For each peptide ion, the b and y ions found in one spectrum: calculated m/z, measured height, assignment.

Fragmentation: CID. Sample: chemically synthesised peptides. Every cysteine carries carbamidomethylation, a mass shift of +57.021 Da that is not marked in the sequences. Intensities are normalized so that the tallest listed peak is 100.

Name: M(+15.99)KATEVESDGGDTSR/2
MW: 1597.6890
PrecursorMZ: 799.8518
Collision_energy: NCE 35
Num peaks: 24
262.151 4 y2
276.138 12 b2
347.175 12 b3
363.199 37 y3
448.222 6 b4
478.226 6 y4
535.247 6 y5
561.243 2 b11(2+)
577.265 22 b5
592.269 100 y6
676.333 22 b6
707.295 16 y7
726.334 10 y14(2+)
794.328 18 y8
892.408 4 b8
923.370 73 y9
1007.435 43 b9
1022.439 69 y10
1064.456 4 b10
1121.478 2 b11
1151.481 33 y11
1236.505 22 b12
1252.529 67 y12
1323.566 53 y13

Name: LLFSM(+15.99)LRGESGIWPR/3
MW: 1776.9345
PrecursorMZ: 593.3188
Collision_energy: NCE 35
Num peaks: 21
227.175 6 b2
374.244 1 b3
439.252 2 b7(2+)
458.251 4 y3
529.281 3 y9(2+)
532.284 4 b9(2+)
571.335 3 y4
575.800 6 b10(2+)
585.823 7 y10(2+)
608.311 1 b5
628.357 2 y5
659.340 2 y11(2+)
660.853 3 b12(2+)
702.856 12 y12(2+)
715.389 5 y6
721.395 1 b6
753.892 3 b13(2+)
776.390 100 y13(2+)
802.419 1 b14(2+)
832.932 7 y14(2+)
901.453 1 y8

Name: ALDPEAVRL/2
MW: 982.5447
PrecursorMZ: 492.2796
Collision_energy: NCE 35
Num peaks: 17
185.128 21 b2
288.203 12 y2
300.155 46 b3
342.706 55 y6(2+)
387.271 5 y3
397.208 2 b4
400.219 63 y7(2+)
426.732 11 b8(2+)
456.761 5 y8(2+)
458.309 7 y4
526.251 2 b5
587.351 4 y5
597.288 4 b6
684.404 100 y6
696.356 12 b7
799.431 59 y7
852.457 1 b8

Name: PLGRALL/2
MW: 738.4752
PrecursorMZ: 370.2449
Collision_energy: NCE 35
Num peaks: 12
132.102 4 y1
211.144 17 b2
212.637 2 b4(2+)
245.186 1 y2
248.156 5 b5(2+)
304.698 32 b6(2+)
321.719 1 y6(2+)
424.267 1 b4
495.304 2 b5
529.346 100 y5
608.388 12 b6
642.430 34 y6

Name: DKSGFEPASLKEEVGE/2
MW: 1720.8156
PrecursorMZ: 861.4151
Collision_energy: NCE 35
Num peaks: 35
244.129 1 b2
304.150 3 y3
331.161 2 b3
388.183 2 b4
433.193 2 y4
481.245 2 y9(2+)
516.753 3 b10(2+)
529.772 2 y10(2+)
535.251 7 b5
562.235 3 y5
580.801 3 b11(2+)
645.322 4 b12(2+)
664.294 42 b6
667.827 2 y12(2+)
690.330 23 y6
696.338 5 y13(2+)
709.844 19 b13(2+)
739.854 5 y14(2+)
759.378 55 b14(2+)
761.346 6 b7
787.888 17 b15(2+)
803.415 47 y7
832.384 14 b8
890.447 12 y8
919.416 8 b9
961.484 6 y9
1032.500 21 b10
1058.536 100 y10
1160.595 14 b11
1187.579 16 y11
1289.637 6 b12
1334.647 5 y12
1391.669 10 y13
1418.680 7 b13
1478.701 18 y14

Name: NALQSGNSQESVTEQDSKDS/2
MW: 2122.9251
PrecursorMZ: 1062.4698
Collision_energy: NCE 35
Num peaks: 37
299.171 2 b3
349.172 1 y3
427.230 2 b4
436.204 7 y4
514.262 3 b5
551.231 12 y5
571.283 1 b6
679.289 18 y6
685.326 4 b7
772.358 6 b8
805.842 2 y15(2+)
808.332 24 y7
849.358 3 y16(2+)
900.417 6 b9
909.380 100 y8
913.388 22 y17(2+)
952.435 5 b18(2+)
969.930 39 y18(2+)
1005.448 5 y19(2+)
1008.448 13 y9
1009.948 38 b19(2+)
1029.460 15 b10
1095.480 31 y10
1116.492 4 b11
1215.560 24 b12
1224.523 14 y11
1316.608 9 b13
1352.581 6 y12
1439.613 15 y13
1445.650 14 b14
1553.656 6 y14
1573.709 12 b15
1610.678 13 y15
1688.736 10 b16
1697.710 26 y16
1775.768 3 b17
1825.768 4 y17

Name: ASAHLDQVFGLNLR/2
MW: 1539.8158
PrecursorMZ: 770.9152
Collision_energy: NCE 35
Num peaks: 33
288.203 3 y2
367.172 19 b4
402.246 18 y3
409.748 2 y7(2+)
411.709 2 b8(2+)
473.777 2 y8(2+)
480.257 23 b5
485.243 1 b9(2+)
513.754 4 b10(2+)
515.330 9 y4
531.291 2 y9(2+)
570.296 3 b11(2+)
572.352 46 y5
587.833 4 y10(2+)
595.283 26 b6
627.317 2 b12(2+)
656.362 68 y11(2+)
683.859 13 b13(2+)
691.881 35 y12(2+)
719.420 63 y6
723.342 25 b7
735.397 16 y13(2+)
818.488 27 y7
822.410 38 b8
946.547 44 y8
969.479 33 b9
1026.500 9 b10
1061.574 100 y9
1139.584 21 b11
1174.658 54 y10
1253.627 8 b12
1311.717 4 y11
1366.711 5 b13

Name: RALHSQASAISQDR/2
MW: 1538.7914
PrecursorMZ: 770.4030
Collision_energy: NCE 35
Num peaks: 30
341.230 5 b3
382.712 5 b7(2+)
418.204 2 y3
426.228 2 b8(2+)
461.746 8 b9(2+)
478.288 12 b4
488.246 8 y9(2+)
505.237 8 y4
518.288 5 b10(2+)
565.320 5 b5
600.292 8 y11(2+)
618.321 8 y5
683.347 8 b13(2+)
689.358 10 y6
692.352 8 y13(2+)
693.379 10 b6
764.416 5 b7
776.390 5 y7
847.427 10 y8
851.448 5 b8
922.485 18 b9
975.485 12 y9
1035.569 32 b10
1062.517 22 y10
1122.601 5 b11
1199.576 10 y11
1250.660 8 b12
1312.660 12 y12
1365.687 100 b13
1383.698 22 y13

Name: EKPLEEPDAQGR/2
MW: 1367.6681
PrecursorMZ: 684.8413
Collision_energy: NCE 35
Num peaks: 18
232.140 1 y2
258.145 2 b2
360.199 1 y3
431.236 19 y4
451.204 1 y8(2+)
468.282 3 b4
469.727 10 b8(2+)
546.263 1 y5
556.273 100 y10(2+)
597.324 6 b5
620.320 14 y11(2+)
643.316 48 y6
726.367 7 b6
772.358 29 y7
901.401 25 y8
938.447 9 b8
1014.485 6 y9
1111.538 82 y10

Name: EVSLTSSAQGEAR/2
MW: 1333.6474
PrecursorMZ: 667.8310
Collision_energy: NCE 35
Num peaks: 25
229.118 4 b2
246.156 18 y2
316.150 4 b3
375.199 6 y3
429.234 5 b4
432.220 46 y4
453.717 4 y9(2+)
510.259 7 y10(2+)
530.282 18 b5
553.775 33 y11(2+)
560.279 42 y5
603.310 1 y12(2+)
617.314 7 b6
631.316 38 y6
704.346 4 b7
718.348 49 y7
775.383 9 b8
805.380 100 y8
903.442 15 b9
906.428 91 y9
960.463 3 b10
1019.512 11 y10
1089.506 12 b11
1106.544 30 y11
1160.543 4 b12

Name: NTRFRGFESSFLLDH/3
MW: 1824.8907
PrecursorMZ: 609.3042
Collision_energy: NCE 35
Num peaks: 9
271.104 3 y2
384.188 1 y3
504.754 4 b8(2+)
591.786 2 b10(2+)
665.320 6 b11(2+)
721.862 16 b12(2+)
778.404 24 b13(2+)
818.404 2 y7
835.918 100 b14(2+)

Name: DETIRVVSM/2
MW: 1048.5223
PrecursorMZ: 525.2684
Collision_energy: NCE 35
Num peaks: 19
150.058 4 y1
237.090 58 y2
245.077 11 b2
336.159 4 y3
346.124 6 b3
357.693 2 b6(2+)
403.234 4 y7(2+)
407.227 5 b7(2+)
435.227 4 y4
450.743 9 b8(2+)
459.209 6 b4
467.755 2 y8(2+)
591.328 18 y5
615.310 7 b5
704.412 9 y6
714.378 9 b6
805.460 22 y7
813.446 100 b7
900.479 18 b8

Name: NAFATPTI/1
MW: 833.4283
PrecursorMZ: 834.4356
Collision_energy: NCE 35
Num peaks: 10
330.202 29 y3
333.156 12 b3
404.193 6 b4
431.250 22 y4
502.287 5 y5
505.241 100 b5
602.293 4 b6
649.356 11 y6
703.341 20 b7
720.393 2 y7